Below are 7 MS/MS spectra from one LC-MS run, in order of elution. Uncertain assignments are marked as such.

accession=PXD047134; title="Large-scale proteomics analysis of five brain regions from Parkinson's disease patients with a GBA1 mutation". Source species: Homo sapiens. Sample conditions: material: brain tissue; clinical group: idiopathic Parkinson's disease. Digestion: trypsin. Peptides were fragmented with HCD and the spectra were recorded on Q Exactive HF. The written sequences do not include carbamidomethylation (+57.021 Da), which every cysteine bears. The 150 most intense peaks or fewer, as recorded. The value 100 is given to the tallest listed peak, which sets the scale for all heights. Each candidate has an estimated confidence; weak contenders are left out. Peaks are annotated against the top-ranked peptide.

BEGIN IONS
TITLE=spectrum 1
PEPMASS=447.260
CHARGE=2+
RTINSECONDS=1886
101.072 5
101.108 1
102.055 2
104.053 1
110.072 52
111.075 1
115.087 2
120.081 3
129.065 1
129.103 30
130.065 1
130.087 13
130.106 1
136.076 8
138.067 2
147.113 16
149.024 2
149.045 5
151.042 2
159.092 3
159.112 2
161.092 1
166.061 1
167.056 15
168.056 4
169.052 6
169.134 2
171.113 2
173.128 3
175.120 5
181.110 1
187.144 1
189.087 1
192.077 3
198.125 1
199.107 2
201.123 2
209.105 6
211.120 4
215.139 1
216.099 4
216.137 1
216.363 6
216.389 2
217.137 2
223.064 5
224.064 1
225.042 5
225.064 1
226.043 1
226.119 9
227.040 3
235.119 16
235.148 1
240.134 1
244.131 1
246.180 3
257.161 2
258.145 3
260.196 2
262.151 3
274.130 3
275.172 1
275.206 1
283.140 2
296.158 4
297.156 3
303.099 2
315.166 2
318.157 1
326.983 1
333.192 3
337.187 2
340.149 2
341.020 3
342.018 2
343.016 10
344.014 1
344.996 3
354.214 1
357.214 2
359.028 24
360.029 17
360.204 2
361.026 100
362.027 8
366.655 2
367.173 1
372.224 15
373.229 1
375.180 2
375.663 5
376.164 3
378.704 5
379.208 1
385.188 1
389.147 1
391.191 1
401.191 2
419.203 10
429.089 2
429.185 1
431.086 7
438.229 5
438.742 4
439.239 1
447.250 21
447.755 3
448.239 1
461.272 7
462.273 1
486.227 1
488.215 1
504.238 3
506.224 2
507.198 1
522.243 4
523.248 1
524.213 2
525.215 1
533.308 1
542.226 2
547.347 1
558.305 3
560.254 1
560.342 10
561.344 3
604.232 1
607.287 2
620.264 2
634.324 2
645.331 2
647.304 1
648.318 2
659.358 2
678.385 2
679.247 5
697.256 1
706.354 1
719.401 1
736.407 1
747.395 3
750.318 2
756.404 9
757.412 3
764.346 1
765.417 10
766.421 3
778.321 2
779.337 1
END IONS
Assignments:
  147.11 y1 +K
  260.20 y2 +L
  547.35 y5 +STV
  678.39 y6 +M
  765.42 y7 +S
  216.14 b2 +KS
  634.32 b6
  129.10 y1-H2O
  130.09 y1-NH3
  198.13 b2-H2O
  199.11 b2-NH3
  101.11 a1
  438.74 precursor-NH3(2+)
  104.05 M immonium
  130.11 y1-H2O isotope
  766.42 y7 isotope
Peptide call: KSMSTVLK, probability 0.45; alternatively KSMSTVIK, probability 0.45
Leucine and isoleucine cannot be told apart here.
Measured neutral mass: 892.505 Da
Likely interfering peptide: HPTWPQK (2+, m/z 447.24): b2 235.12, y2 275.17, y3 372.22, b4 522.24, y4 558.31, y6 756.40

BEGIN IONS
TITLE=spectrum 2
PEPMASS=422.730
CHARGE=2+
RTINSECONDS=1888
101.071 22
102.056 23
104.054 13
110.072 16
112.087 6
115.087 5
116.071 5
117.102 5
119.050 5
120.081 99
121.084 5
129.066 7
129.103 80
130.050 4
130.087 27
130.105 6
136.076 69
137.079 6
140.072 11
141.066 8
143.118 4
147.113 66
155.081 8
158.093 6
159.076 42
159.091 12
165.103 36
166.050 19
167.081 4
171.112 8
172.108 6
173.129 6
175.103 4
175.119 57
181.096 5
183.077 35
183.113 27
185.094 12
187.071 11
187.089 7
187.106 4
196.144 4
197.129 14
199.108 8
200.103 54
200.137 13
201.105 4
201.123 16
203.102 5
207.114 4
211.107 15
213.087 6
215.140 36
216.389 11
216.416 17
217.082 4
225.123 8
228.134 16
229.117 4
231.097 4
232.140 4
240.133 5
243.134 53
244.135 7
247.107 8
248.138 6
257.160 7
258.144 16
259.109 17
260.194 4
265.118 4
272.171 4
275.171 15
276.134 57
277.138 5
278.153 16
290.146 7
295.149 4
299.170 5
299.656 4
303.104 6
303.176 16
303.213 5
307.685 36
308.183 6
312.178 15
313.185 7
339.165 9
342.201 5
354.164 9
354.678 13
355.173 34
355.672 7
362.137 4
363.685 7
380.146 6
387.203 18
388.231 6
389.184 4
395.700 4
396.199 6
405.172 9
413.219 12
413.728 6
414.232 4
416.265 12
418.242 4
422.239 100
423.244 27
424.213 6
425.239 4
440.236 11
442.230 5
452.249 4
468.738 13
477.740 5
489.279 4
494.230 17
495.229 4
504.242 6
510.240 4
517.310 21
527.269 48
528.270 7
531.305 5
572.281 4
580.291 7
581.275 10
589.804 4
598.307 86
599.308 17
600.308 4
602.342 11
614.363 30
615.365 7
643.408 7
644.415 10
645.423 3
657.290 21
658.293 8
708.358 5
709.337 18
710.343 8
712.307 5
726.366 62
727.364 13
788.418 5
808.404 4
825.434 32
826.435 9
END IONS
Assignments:
  175.12 y1 +R
  303.18 y2 +Q
  416.27 y3 +L
  517.31 y4 +T
  614.36 y5 +P
  307.69 y5(2+)
  231.10 b2 +ET
  158.09 y1-NH3
  299.17 y5-NH3(2+)
  213.09 b2-H2O
  102.06 a1
  203.10 a2
  413.73 precursor-H2O(2+)
  101.07 Q immonium
  112.09 R-NH3 immonium
  414.23 precursor-H2O(2+) isotope
  615.37 y5 isotope
Peptide call: ETPTLQR, probability 0.90
Elemental formula: C35H61N11O13 | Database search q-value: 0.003 | Measured neutral mass: 843.445 Da
Likely interfering peptide: AQLEVQASQHR (3+, m/z 422.89): b2 200.10, y2 312.18, b3 313.19, y3 440.24, b4 442.23, y4 527.27, y5 598.31, y6 726.37, y7 825.43

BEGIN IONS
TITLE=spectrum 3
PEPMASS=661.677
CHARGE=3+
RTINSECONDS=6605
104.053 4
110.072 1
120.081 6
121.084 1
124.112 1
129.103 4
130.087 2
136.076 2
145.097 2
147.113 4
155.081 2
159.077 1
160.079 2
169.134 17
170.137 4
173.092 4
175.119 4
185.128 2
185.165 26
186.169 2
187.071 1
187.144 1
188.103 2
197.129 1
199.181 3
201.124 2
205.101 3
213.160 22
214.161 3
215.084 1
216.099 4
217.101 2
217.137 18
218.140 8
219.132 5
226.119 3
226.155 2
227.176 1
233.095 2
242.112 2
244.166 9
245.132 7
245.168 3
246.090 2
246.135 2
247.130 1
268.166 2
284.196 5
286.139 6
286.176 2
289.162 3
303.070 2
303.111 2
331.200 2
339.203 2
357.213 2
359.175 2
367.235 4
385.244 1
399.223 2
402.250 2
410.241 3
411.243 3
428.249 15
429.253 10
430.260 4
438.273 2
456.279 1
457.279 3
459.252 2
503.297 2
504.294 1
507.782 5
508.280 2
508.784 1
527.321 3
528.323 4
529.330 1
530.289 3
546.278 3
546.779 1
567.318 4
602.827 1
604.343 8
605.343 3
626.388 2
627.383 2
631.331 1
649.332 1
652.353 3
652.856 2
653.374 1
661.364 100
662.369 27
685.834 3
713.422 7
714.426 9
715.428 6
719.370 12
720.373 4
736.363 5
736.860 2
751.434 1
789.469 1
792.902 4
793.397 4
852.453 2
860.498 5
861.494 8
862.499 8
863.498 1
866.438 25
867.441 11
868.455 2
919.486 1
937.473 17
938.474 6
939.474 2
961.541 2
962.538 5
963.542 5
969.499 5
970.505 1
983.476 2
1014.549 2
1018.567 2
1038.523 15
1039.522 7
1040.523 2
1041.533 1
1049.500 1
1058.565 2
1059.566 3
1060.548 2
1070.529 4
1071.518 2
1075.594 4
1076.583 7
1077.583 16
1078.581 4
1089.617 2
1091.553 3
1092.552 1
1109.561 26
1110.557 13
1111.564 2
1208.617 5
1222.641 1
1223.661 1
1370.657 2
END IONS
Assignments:
  147.11 y1 +K
  852.45 y7
  983.48 y8 +M
  1070.53 y9 +S
  1370.66 y13
  685.83 y13(2+)
  736.36 y14(2+) +T
  792.90 y15(2+) +I
  187.07 b2 +AD
  286.14 b3 +V
  399.22 b4 +I
  129.10 y1-H2O
  130.09 y1-NH3
  1208.62 y11-H2O
  159.08 a2
  104.05 M immonium
  136.08 Y immonium
  736.86 y14(2+) isotope
  793.40 y15(2+) isotope
Peptide call: ADVIITSGGVSMGEKDYLK, probability 0.90
Elemental formula: C86H143N21O30S | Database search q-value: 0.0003 | Measured neutral mass: 1982.009 Da
Likely interfering peptide: VLATAFDTTLGGR (2+, m/z 661.36): y1 175.12, b2 213.16, b3 284.20, y3 289.16, b4 385.24, b5 456.28, y5 503.30, y6 604.34, y7 719.37, y8 866.44, y9 937.47, y10 1038.52, y11 1109.56, y12 1222.64

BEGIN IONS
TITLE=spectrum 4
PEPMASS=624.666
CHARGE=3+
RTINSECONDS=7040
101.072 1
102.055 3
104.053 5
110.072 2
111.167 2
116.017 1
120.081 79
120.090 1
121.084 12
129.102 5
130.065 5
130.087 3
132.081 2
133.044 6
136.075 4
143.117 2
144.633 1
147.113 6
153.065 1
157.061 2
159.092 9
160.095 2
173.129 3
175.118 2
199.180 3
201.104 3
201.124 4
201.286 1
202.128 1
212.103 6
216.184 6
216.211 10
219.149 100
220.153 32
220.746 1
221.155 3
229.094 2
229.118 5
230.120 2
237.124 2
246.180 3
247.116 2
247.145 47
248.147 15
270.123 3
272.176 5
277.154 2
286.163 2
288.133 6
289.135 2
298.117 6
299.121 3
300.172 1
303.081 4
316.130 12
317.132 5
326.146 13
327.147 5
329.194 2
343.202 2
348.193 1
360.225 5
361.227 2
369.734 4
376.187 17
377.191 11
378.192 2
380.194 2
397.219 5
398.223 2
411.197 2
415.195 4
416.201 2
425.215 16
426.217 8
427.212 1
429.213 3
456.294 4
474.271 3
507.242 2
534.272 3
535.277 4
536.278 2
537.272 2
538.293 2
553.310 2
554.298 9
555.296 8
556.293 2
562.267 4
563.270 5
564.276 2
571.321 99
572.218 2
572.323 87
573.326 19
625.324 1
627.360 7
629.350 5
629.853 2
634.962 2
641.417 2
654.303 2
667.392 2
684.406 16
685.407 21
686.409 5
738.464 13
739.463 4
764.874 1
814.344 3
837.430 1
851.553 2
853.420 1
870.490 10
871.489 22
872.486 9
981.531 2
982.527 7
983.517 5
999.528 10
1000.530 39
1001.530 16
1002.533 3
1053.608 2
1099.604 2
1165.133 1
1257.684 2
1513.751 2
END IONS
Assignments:
  175.12 y1 +R
  456.29 y4 +PLA
  641.42 y6 +GK
  738.46 y7 +P
  369.73 y7(2+)
  851.55 y8 +L
  1053.61 y10 +SD
  1257.68 y12 +GF
  629.35 y12(2+)
  1513.75 b15
  654.30 b7-H2O
  143.12 a2
  120.08 F immonium
  133.04 C(cam) immonium
  121.08 F immonium isotope
  629.85 y12(2+) isotope
  739.46 y7 isotope
Peptide call: LGCNGLGFSDLPGKPLAR, probability 0.90
Elemental formula: C82H134N24O24S | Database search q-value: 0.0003 | Measured neutral mass: 1870.976 Da

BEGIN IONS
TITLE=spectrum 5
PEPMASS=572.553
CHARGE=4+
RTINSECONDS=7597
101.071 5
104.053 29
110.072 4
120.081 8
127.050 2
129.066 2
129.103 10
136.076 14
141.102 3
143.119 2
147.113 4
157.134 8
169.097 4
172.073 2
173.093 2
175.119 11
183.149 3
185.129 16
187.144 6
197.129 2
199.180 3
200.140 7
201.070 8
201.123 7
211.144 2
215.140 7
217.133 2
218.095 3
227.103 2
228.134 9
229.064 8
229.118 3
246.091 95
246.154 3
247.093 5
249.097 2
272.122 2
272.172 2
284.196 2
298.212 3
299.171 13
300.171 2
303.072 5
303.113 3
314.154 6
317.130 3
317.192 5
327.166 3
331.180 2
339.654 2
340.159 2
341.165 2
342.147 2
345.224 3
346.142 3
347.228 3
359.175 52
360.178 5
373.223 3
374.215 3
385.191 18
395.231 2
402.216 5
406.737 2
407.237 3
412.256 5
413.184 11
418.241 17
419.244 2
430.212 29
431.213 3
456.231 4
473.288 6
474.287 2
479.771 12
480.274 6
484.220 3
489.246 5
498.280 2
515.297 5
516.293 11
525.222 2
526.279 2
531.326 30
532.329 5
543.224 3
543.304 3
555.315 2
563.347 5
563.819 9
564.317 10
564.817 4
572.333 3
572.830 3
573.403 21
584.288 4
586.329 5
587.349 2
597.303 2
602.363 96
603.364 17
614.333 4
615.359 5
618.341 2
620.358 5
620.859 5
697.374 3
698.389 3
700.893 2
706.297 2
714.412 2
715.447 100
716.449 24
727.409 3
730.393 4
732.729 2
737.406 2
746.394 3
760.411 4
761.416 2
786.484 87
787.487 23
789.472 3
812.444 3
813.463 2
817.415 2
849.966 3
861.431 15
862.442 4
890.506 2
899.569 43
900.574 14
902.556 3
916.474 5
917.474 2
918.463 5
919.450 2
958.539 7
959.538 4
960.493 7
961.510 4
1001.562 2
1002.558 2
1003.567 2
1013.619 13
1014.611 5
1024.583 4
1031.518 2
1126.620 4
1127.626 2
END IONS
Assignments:
  147.11 y1 +K
  586.33 y5
  714.41 y6 +K
  958.54 y8 +PF
  479.77 y8(2+)
  515.30 y9(2+) +A
  1126.62 y10 +P
  563.82 y10(2+)
  620.36 y11(2+) +L
  543.22 b4
  272.12 b4(2+)
  706.30 b5 +Y
  129.10 y1-H2O
  697.37 y6-NH3
  555.32 y10-NH3(2+)
  249.10 b2-NH3
  525.22 b4-H2O
  101.07 a1
  110.07 H immonium
  120.08 F immonium
  136.08 Y immonium
  480.27 y8(2+) isotope
  564.32 y10(2+) isotope
  564.82 y10(2+) 2nd isotope
  620.86 y11(2+) isotope
  959.54 y8 isotope
  1127.63 y10 isotope
Peptide call: QHYNYQTILPAPFKPLNDK, probability 0.90
Elemental formula: C107H159N27O29 | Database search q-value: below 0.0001 | Measured neutral mass: 2286.183 Da
Likely interfering peptide: MNLAIALTAAR (2+, m/z 572.83): y1 175.12, b2 246.09, y3 317.19, b3 359.18, y4 418.24, b4 430.21, y5 531.33, y6 602.36, b6 614.33, y7 715.45, y8 786.48, y9 899.57

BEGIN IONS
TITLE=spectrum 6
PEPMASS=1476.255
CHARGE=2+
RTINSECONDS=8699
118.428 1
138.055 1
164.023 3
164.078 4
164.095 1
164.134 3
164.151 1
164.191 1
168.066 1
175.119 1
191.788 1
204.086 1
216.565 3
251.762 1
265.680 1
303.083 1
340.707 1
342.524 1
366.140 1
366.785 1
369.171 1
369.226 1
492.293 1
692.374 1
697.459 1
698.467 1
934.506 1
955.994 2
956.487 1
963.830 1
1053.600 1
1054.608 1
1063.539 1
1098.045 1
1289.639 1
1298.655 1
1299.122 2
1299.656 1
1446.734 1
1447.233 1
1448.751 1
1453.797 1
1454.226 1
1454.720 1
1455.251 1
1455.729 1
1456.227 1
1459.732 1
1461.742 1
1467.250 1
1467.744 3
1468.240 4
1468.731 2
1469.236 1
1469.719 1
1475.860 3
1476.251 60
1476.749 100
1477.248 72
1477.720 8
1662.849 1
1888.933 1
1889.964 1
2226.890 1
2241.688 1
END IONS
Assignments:
  175.12 y1 +R
  492.29 y4 +AVF
  692.37 y6 +AE
  934.51 y8 +LE
  1063.54 y9 +E
  1289.64 y11 +PE
  955.99 y17(2+)
  1298.66 y24(2+)
  1662.85 b16
  1888.93 b18 +PE
  1467.25 precursor-H2O(2+)
  1467.74 precursor-NH3(2+)
  1476.25 precursor(2+)
  1468.24 precursor-NH3(2+) isotope
  1468.73 precursor-NH3(2+) 2nd isotope
  1469.24 precursor-NH3(2+) 3rd isotope
  1476.75 precursor(2+) isotope
  1477.25 precursor(2+) 2nd isotope
Peptide call: ILEMGITGPEGHALSRPEELEAEAVFR, probability 0.90
Elemental formula: C129H207N35O42S | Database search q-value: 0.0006 | Measured neutral mass: 2950.495 Da

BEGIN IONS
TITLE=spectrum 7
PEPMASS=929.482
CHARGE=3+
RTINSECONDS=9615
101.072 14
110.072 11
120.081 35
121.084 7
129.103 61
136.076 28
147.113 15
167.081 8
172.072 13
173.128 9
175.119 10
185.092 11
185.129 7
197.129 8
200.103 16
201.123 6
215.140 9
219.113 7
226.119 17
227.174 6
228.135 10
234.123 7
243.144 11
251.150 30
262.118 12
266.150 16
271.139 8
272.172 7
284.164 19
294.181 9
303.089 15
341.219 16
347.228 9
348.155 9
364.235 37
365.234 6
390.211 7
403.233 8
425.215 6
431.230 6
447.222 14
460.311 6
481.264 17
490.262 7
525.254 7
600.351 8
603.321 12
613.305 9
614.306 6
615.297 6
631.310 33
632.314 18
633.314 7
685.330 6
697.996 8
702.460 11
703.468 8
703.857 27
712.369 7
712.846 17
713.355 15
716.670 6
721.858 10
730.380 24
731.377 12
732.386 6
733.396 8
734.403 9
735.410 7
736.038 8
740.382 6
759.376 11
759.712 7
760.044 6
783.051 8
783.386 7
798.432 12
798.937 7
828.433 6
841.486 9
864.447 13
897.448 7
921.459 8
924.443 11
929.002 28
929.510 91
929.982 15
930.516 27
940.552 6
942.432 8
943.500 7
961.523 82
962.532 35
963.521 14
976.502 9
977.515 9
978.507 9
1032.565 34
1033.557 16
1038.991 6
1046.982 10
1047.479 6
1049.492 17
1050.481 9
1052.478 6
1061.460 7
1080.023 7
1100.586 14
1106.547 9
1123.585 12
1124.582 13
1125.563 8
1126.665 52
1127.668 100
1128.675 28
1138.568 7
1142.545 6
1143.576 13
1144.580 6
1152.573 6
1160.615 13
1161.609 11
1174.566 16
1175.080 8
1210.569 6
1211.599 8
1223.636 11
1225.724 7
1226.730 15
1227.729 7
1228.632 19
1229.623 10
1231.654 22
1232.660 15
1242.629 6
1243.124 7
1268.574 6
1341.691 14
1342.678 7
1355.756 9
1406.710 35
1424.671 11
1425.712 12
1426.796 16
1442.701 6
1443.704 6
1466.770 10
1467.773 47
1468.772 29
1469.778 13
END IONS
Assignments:
  147.11 y1 +K
  347.23 y3 +SL
  460.31 y4 +I
  961.52 y9
  481.26 y9(2+)
  1032.57 y10 +A
  1160.62 y11 +Q
  1231.65 y12 +A
  251.15 b2 +LH
  364.24 b3 +I
  734.40 b6 +PWS
  1442.70 b12
  721.86 b12(2+)
  129.10 y1-H2O
  943.50 y9-H2O
  1424.67 b12-H2O
  712.85 b12-H2O(2+)
  1211.60 b22-H2O(2+)
  271.14 AQA internal
  615.30 PSSTEI internal
  101.07 Q immonium
  110.07 H immonium
  136.08 Y immonium
  365.23 b3 isotope
  735.41 b6 isotope
  962.53 y9 isotope
  1161.61 y11 isotope
  1232.66 y12 isotope
  1443.70 b12 isotope
Peptide call: LHIPWSYEDSLTIAQAPSSTEISLK, probability 0.90
Elemental formula: C126H196N30O41 | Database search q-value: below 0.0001 | Measured neutral mass: 2785.424 Da
Likely interfering peptide: KHEAFESDLAAHQDRVEQIAAIAQELNELDYYDSHNVNTR (5+, m/z 928.85): y1 175.12, y3 390.21, y5 603.32, b5 613.31, y6 740.38, y10 1268.57